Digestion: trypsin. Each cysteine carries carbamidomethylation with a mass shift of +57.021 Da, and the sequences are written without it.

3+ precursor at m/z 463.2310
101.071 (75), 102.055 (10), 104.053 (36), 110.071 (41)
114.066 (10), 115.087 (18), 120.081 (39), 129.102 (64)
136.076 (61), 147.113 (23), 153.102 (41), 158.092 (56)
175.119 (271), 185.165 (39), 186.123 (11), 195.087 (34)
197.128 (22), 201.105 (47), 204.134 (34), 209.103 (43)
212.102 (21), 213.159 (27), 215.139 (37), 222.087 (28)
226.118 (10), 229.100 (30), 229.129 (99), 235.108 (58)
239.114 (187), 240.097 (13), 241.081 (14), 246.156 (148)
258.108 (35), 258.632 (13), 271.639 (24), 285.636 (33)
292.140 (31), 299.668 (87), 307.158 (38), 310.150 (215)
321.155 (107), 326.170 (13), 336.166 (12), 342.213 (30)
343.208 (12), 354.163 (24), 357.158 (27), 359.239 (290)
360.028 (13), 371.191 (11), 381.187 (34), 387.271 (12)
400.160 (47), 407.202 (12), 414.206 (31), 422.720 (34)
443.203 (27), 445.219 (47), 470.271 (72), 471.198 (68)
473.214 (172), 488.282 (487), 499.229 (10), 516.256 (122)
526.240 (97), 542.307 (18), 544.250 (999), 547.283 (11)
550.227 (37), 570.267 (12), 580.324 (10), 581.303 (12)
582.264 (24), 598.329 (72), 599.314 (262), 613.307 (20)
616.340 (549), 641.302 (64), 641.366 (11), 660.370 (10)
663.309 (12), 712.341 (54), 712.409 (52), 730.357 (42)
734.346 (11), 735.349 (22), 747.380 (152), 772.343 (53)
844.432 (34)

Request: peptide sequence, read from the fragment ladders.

The precursor appears at m/z 463.2310 with charge 3+; its neutral mass is 1386.671 Da.

Series: y; read from: C-terminus; start: water plus a proton (19.018):
y1 175.119: +156.101 = R
y2 246.156: +71.037 = A
y3 359.239: +113.083 = L/I
y4 488.282: +129.043 = E
y5 616.340: +128.058 = Q
y6 747.380: +131.040 = M
y7 844.432: +97.052 = P
Taking the last y ion from MH+ leaves 543.25 = an open gap

The b series goes from the N-terminus, and its starting value is a proton (1.007):
b2 239.114: +238.107 = a mass that would fit H + T
b3 310.150: +71.036 = A
b4 473.214: +163.064 = Y
b5 544.250: +71.036 = A
b6 641.302: +97.052 = P
b7 772.343: +131.041 = M

The steps fix <gap 238.107>AYAPMQELAR, where a mass stands for residues that they leave open. Mass does not tell L from I, so L stands for either.

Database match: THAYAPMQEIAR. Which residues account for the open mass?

238.107 = TH (calculated 238.107)
Peptide mass: 1386.671 Da (calculated).

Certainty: very strong
Ion assignments:
| m/z | ion |
|---|---|
| 101.071 | imm(Q) |
| 102.055 | imm(E) |
| 104.053 | imm(M) |
| 110.071 | imm(H) |
| 136.076 | imm(Y) |
| 158.092 | y(1)-NH3 |
| 175.119 | y(1) |
| 201.105 | PM-CO internal |
| 209.103 | HA internal |
| 229.100 | PM internal |
| 229.129 | y(2)-NH3 |
| 235.108 | AY internal |
| 239.114 | b(2) |
| 240.097 | QE-H2O internal |
| 246.156 | y(2) |
| 258.108 | QE internal |
| 292.140 | b(3)-H2O |
| 299.668 | y(5)-H2O^2 |
| 310.150 | b(3) |
| 321.155 | b(6)^2 |
| 342.213 | y(3)-NH3 |
| 357.158 | PMQ internal |
| 359.239 | y(3) |
| 371.191 | QEI internal |
| 414.206 | y(7)-NH3^2 |
| 422.720 | y(7)^2 |
| 443.203 | HAYA internal |
| 445.219 | a(4) |
| 470.271 | y(4)-H2O |
| 473.214 | b(4) |
| 488.282 | y(4) |
| 516.256 | a(5) |
| 526.240 | b(5)-H2O |
| 544.250 | b(5) |
| 598.329 | y(5)-H2O |
| 599.314 | y(5)-NH3 |
| 613.307 | a(6) |
| 616.340 | y(5) |
| 641.302 | b(6) |
| 730.357 | y(6)-NH3 |
| 747.380 | y(6) |
| 772.343 | b(7) |
| 844.432 | y(7) |